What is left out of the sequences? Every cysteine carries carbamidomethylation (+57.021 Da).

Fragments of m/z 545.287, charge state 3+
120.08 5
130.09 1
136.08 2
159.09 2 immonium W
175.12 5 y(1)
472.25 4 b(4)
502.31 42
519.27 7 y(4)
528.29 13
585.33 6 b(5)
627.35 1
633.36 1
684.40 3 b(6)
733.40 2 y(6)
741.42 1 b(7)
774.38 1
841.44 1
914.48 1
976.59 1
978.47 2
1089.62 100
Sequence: RLSDLVGCTLSAWR (0.99)
Modified residues: only the fixed ones | Formula: C70H116N22O21S | Calculated mass: 1632.8406 Da | Intensity explained: 15% | Protein: NAD-specific glutamate dehydrogenase (gdhB, Q9HZE0) | Residues: 52-65 | Observed mass: 1632.839 Da | Residues whose order the peaks leave open: R1-D4, T9-L10, S11-W13

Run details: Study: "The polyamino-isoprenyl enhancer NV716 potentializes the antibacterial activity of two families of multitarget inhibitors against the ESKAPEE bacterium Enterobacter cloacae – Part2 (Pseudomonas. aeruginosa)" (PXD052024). The sample was obtained from Pseudomonas aeruginosa BWHPSA046. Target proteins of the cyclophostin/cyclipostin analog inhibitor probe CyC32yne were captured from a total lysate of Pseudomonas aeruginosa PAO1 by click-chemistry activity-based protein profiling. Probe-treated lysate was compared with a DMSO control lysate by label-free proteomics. The sample: strain: PAO1; material: total cell lysate; extract: streptavidin enrichment of desthiobiotin-clicked proteins. The protease used was trypsin. Spectra were acquired on Q Exactive Plus. Multiply charged fragments may be listed at their singly charged m/z, since the data were charge-deconvoluted.